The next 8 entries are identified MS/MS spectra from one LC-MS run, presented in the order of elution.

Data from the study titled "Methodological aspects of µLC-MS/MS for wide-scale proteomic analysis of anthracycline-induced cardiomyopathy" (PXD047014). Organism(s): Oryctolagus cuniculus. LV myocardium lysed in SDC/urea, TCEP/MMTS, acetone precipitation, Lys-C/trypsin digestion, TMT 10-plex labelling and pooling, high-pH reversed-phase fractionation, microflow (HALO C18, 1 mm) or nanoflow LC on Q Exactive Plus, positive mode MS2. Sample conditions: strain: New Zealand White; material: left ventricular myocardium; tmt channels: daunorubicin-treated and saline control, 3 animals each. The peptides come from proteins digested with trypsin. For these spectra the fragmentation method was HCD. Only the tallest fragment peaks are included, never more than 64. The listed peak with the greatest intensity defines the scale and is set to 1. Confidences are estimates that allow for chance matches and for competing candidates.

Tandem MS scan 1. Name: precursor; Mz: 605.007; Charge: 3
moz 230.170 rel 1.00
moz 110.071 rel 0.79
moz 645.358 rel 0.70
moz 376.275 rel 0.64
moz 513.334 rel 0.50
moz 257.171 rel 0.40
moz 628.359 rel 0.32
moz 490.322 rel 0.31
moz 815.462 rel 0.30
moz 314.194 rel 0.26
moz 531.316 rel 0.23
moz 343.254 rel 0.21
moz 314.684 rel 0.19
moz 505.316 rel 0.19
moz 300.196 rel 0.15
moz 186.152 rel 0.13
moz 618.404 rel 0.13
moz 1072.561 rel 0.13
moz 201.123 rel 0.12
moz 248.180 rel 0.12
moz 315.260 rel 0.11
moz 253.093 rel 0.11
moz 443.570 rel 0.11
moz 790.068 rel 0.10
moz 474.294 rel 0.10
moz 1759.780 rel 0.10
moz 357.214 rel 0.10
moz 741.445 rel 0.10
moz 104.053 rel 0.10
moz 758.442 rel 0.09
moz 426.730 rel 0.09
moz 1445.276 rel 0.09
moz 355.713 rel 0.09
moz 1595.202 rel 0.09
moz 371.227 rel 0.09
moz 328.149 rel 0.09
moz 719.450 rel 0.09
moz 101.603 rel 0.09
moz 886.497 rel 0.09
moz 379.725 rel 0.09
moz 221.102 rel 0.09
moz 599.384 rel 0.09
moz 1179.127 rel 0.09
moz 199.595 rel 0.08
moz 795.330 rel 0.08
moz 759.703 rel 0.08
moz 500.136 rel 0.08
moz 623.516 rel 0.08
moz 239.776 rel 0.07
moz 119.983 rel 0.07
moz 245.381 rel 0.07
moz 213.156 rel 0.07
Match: (+229.16)-IMGNLGAADIDHK(+229.16)
Estimated confidence: 99%
Labelled peaks: immonium M (104.053), immonium H (110.071), cleaved tag (230.170), int(DH) (253.093), y2 2+ (257.171), y3 2+ (314.684), a1 (315.260), b1 (343.254), y4 2+ (371.227), y1 (376.275), b2 (474.294), y2 (513.334), b3 (531.316), y3 (628.359), b4 (645.358), y4 (741.445), b5 (758.442), b6 (815.462), b7 (886.497), b9 (1072.561)

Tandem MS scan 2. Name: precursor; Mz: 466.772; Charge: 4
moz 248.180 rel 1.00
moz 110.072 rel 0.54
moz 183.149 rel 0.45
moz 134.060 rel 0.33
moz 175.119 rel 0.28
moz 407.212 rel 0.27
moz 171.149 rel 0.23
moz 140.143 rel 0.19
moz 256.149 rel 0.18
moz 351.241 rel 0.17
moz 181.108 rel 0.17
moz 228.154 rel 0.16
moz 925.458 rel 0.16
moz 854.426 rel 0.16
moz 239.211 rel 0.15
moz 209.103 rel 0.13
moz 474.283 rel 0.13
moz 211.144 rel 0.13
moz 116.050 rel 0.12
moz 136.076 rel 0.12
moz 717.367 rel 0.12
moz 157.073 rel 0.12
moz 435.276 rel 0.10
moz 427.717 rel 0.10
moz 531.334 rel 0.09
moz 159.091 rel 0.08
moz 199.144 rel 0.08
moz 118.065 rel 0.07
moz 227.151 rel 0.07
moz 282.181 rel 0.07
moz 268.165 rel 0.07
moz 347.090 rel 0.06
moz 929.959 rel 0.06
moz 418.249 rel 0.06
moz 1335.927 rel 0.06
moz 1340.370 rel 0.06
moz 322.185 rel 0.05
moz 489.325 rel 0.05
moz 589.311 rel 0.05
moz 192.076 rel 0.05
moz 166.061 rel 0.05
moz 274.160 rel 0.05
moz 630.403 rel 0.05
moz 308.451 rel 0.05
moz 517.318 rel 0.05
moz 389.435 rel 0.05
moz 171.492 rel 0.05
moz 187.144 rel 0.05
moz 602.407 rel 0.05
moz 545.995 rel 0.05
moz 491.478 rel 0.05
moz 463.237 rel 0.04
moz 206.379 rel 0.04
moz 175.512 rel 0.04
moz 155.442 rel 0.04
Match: (+229.16)-VVSTLPIAHQDWLR
Estimated confidence: 90%
Labelled peaks: immonium H (110.072), immonium W (159.091), y1 (175.119), int(PIA) (282.181), int(IAH) (322.185), y6 2+ (427.717), y7 2+ (463.237), y3 (474.283), y4 (589.311), y5 (717.367), y6 (854.426), y7 (925.458)

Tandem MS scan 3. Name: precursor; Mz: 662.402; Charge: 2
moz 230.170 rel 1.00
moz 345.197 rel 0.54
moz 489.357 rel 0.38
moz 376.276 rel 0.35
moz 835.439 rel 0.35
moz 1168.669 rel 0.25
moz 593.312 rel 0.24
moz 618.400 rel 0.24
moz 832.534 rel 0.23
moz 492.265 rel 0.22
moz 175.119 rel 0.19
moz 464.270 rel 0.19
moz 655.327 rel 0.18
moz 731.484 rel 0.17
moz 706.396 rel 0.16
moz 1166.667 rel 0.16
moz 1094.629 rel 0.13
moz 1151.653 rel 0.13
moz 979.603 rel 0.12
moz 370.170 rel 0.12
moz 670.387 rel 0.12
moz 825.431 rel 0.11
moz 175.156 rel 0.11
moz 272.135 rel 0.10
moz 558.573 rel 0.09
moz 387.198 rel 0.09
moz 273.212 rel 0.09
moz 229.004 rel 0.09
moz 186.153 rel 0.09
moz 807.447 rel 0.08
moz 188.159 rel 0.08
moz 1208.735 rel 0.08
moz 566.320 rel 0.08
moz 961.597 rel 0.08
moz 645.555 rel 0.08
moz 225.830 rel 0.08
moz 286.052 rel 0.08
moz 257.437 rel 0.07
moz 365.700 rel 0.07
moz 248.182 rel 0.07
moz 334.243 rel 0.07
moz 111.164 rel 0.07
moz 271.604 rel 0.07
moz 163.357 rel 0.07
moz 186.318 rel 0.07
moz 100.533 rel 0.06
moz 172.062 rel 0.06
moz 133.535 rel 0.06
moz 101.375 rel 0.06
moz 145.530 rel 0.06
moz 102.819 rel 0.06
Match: (+229.16)-DFTLELK(+229.16)
Estimated confidence: 99%
Labelled peaks: cleaved tag (230.170), b1 (345.197), y1 (376.276), a2 (464.270), y2 (489.357), b2 (492.265), b3 (593.312), y3 (618.400), b4 (706.396), y4 (731.484), a5 (807.447), y5 (832.534), b5 (835.439), y6-H2O (961.597), y6 (979.603)

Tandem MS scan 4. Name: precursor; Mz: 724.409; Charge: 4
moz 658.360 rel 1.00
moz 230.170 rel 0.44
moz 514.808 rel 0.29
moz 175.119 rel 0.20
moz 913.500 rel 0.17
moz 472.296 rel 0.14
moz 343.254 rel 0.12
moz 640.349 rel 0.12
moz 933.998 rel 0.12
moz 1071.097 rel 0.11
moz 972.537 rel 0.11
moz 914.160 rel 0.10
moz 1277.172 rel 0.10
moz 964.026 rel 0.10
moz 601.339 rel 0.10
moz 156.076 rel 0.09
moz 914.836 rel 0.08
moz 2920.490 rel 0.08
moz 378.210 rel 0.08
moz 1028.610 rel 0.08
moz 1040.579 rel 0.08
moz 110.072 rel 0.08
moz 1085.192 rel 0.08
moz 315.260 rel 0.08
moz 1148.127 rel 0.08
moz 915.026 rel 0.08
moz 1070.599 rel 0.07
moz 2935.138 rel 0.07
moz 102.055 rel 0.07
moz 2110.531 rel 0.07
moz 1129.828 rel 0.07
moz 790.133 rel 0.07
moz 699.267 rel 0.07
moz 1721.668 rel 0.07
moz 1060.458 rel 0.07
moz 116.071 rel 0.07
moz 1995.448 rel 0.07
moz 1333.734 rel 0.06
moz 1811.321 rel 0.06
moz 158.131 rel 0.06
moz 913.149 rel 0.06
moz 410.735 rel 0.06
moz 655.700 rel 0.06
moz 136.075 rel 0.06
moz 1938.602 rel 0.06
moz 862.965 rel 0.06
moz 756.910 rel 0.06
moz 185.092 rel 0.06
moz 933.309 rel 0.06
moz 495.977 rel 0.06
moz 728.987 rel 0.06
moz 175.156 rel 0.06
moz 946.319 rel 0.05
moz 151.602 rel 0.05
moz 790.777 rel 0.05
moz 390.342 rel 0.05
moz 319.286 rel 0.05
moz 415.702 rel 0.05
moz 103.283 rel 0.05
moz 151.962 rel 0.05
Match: (+229.16)-LEEGPPVTTVLTREDGLK(+229.16)YYR
Estimated confidence: 90%
Labelled peaks: immonium E (102.055), immonium Y (136.075), y1 (175.119), cleaved tag (230.170), a1 (315.260), b1 (343.254), b2 (472.296), y6 2+ (514.808), b3 (601.339), b4-H2O (640.349), b4 (658.360), y10-NH3 2+ (756.910), y13-NH3 2+ (913.500), b15 2+ (933.998), y14-NH3 2+ (964.026), y14 2+ (972.537), y6 (1028.610), y16 2+ (1070.599), y16 2+ isotope (1071.097)

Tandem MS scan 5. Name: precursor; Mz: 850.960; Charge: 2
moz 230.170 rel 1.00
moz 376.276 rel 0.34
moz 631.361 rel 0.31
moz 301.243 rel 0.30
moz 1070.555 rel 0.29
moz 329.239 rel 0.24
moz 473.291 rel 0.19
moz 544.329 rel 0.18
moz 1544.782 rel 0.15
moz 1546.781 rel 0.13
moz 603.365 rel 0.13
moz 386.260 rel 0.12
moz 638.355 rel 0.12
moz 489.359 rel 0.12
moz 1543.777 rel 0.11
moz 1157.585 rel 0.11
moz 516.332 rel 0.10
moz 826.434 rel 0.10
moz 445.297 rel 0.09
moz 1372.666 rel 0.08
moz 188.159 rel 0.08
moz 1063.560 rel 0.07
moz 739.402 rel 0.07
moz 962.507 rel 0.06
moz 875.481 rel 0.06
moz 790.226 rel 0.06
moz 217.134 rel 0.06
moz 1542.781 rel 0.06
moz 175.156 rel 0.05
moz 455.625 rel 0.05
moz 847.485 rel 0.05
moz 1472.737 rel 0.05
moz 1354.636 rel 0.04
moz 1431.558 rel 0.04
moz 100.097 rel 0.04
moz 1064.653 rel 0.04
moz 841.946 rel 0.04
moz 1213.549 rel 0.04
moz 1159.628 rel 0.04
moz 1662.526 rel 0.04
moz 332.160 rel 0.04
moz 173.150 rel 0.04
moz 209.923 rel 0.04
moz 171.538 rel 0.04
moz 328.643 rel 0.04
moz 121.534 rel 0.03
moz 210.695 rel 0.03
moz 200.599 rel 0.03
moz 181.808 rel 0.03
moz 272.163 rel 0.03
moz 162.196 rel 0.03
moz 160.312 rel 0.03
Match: (+229.16)-VGSASPFSTC(+45.99)LK(+229.16)
Estimated confidence: 99%
Labelled peaks: cleaved tag (230.170), a1 (301.243), b1 (329.239), int(SPF) (332.160), y1 (376.276), b2 (386.260), a3 (445.297), b3 (473.291), y2 (489.359), a4 (516.332), b4 (544.329), a5 (603.365), b5 (631.361), y3 (638.355), y4 (739.402), y5 (826.434), precursor-H2O 2+ (841.946), a7 (847.485), b7 (875.481), b8 (962.507), b9 (1063.560), y7 (1070.555), y8 (1157.585), y11 (1372.666)

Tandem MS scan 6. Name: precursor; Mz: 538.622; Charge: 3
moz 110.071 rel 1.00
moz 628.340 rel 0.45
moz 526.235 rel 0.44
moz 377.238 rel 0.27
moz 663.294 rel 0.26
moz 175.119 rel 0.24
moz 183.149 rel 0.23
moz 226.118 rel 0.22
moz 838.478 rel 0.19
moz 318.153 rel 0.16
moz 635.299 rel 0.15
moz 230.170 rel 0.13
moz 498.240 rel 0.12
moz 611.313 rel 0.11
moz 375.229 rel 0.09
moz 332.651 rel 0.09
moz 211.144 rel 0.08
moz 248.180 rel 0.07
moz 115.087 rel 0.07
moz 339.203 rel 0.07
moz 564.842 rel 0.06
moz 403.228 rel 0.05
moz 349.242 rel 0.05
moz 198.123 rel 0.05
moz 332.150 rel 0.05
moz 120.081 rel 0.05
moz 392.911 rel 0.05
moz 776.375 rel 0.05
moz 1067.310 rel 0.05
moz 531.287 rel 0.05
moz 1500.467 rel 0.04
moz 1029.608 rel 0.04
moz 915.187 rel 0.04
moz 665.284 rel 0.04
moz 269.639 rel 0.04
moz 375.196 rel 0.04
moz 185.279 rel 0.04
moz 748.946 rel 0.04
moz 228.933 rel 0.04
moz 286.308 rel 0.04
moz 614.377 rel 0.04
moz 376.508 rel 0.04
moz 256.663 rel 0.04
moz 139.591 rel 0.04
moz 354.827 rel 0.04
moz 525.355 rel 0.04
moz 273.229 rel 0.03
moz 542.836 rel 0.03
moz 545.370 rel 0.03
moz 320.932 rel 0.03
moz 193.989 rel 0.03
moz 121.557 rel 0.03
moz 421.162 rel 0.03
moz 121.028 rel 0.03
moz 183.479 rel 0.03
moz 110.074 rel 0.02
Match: (+229.16)-FC(+45.99)HLPIPQLDR
Estimated confidence: 99%
Labelled peaks: immonium H (110.071), immonium F (120.081), y1 (175.119), int(LP-CO) (183.149), int(PQ-CO) (198.123), int(LP) (211.144), int(PQ) (226.118), cleaved tag (230.170), b3 2+ (332.150), int(IPQ) (339.203), a1 (349.242), b1 (377.238), y3 (403.228), a2 (498.240), b2 (526.235), y4 (531.287), y5-NH3 (611.313), y5 (628.340), a3 (635.299), b3 (663.294), b4 (776.375), y7 (838.478)

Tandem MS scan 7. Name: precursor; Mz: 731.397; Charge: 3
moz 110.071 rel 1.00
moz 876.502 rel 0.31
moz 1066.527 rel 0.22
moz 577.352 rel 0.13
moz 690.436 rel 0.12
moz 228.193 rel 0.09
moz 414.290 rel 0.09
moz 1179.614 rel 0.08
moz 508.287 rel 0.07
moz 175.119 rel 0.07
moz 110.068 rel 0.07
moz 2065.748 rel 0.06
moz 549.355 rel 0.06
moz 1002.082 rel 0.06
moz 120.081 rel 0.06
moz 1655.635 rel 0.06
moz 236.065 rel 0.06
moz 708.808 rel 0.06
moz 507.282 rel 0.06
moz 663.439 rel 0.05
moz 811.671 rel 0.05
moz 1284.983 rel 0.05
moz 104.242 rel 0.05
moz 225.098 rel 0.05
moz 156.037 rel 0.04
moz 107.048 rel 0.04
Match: (+229.16)-LAYIADHLGFSWTELAR
Estimated confidence: 90%
Labelled peaks: immonium H (110.071), immonium F (120.081), y1 (175.119), b2 (414.290), b7 2+ (507.282), a3 (549.355), b3 (577.352), b4 (690.436), b6 (876.502), y9 (1066.527), y10 (1179.614)

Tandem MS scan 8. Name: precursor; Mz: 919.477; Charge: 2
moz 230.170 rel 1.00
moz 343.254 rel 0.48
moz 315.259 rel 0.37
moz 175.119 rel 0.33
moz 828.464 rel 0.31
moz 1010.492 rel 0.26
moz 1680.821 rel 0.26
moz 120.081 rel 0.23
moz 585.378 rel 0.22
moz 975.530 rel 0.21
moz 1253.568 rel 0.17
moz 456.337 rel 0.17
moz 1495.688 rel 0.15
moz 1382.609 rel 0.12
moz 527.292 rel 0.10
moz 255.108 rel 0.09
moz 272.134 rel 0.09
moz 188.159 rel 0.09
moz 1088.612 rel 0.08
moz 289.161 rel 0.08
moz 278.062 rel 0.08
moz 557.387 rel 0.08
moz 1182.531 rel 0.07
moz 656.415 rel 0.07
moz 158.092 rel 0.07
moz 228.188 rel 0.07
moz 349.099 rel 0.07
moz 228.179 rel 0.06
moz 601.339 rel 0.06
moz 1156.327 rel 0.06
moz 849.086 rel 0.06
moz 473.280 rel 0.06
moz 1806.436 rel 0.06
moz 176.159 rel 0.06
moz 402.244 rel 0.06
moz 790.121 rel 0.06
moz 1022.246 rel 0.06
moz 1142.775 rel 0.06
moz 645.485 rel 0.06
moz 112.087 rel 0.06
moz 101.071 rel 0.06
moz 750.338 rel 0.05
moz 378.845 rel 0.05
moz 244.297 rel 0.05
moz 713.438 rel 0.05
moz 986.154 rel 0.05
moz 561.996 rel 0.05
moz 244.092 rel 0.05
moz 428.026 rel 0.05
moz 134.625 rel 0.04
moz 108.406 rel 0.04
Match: (+229.16)-LLEAGDFIC(+45.99)QALNR
Estimated confidence: 99%
Labelled peaks: immonium Q (101.071), immonium R-NH3 (112.087), immonium F (120.081), y1-NH3 (158.092), y1 (175.119), cleaved tag (230.170), int(AGD) (244.092), y2-NH3 (272.134), int(C(+45.99)Q) (278.062), y2 (289.161), a1 (315.259), b1 (343.254), int(C(+45.99)QA) (349.099), y3 (402.244), b2 (456.337), y4 (473.280), a3 (557.387), b3 (585.378), y5 (601.339), b4 (656.415), b5 (713.438), y6 (750.338), b6 (828.464), b7 (975.530), y8 (1010.492), b8 (1088.612), y10 (1182.531), y11 (1253.568), y12 (1382.609), y13 (1495.688)